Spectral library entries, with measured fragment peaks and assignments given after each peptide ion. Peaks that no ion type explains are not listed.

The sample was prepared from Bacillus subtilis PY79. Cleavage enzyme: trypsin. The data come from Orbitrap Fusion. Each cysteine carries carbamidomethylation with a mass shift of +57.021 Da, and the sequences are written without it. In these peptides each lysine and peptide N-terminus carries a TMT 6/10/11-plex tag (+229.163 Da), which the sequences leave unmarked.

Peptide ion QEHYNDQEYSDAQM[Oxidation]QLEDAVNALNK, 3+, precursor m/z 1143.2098
101.071	5	immonium Q
136.076	11	immonium Y
230.171	53	whole tag
276.102	12	QM[Oxidation] internal
330.235	5	a1
358.230	13	b1
376.277	28	y1
389.187	4	M[Oxidation]QL internal
459.278	8	a2
473.294	6	y2-NH3
487.273	36	b2
490.321	48	y2
596.338	23	a3
603.405	33	y3
624.333	67	b3
628.283	5	b8-H2O²⁺
674.443	31	y4
759.402	15	a4
771.460	10	y5-NH3
787.397	34	b4
788.486	59	y5
811.343	4	b11-NH3²⁺
873.444	5	a5
887.555	26	y6
901.440	35	b5
958.592	21	y7
999.444	14	b6-NH3
1016.466	100	b6
1073.619	22	y8
1127.506	10	b7-NH3
1185.640	5	y9-NH3
1202.661	21	y9
1245.573	16	a8
1256.546	20	b8-NH3
1273.568	86	b8
1315.745	9	y10
1408.635	10	a9
1418.612	4	b9-H2O
1436.635	24	b9
1505.651	10	b10-H2O
1523.656	7	b10
1620.679	20	b11-H2O
1638.691	54	b11
1691.711	6	b12-H2O
1709.738	16	b12
1819.773	4	b13-H2O
1837.787	10	b13
1920.826	6	b14-CH4SO
1984.823	4	b14
Match confidence: confident, 99%

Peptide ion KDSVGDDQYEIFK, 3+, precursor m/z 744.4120
136.076	19	immonium Y
230.171	100	whole tag
351.732	47	b2²⁺
376.277	63	y1
395.248	13	b3²⁺
444.783	5	b4²⁺
473.293	8	b5²⁺
523.346	57	y2
579.315	5	b7-H2O²⁺
588.321	76	b7²⁺
636.430	28	y3
702.456	10	b2
747.463	4	y4-H2O
765.473	27	y4
798.404	16	b10²⁺
928.539	10	y5
1039.573	10	y6-NH3
1056.597	5	y6
1060.603	52	b6
1171.620	7	y7
1175.634	17	b7
1303.694	59	b8
1466.759	17	b9
Match confidence: confident, 99%

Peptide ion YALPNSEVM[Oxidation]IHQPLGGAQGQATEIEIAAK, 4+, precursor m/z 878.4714
101.071	8	immonium Q
102.055	4	immonium E
110.071	15	immonium H
186.088	10	QG internal
200.103	7	AQ internal
215.140	6	EI-CO internal
230.170	55	whole tag
231.098	7	TE internal
243.134	11	EI internal
266.125	7	HQ internal
376.276	68	y1
393.234	14	b1
447.314	100	y2
464.271	34	b2
518.351	99	y3
577.356	83	b3
631.435	48	y4
742.469	13	y5-H2O
750.895	13	b11²⁺
760.479	36	y5
788.453	11	b5
873.562	17	y6
1004.523	21	b7
1103.591	29	b8
1628.834	53	b12
1838.976	37	b14
2024.048	38	b17
Match confidence: confident, 99%

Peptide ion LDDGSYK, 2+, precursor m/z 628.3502
136.076	5	immonium Y
230.171	100	whole tag
315.260	23	a1
343.255	16	b1
376.277	36	y1
458.282	42	b2
539.341	14	y2
573.310	70	b3
619.344	4	parent-H2O²⁺
626.372	6	y3
630.331	6	b4
683.394	71	y4
689.369	7	a5
699.352	4	b5-H2O
717.363	11	b5
798.421	26	y5
852.433	10	a6
880.429	10	b6
913.448	27	y6
Match confidence: confident, 99%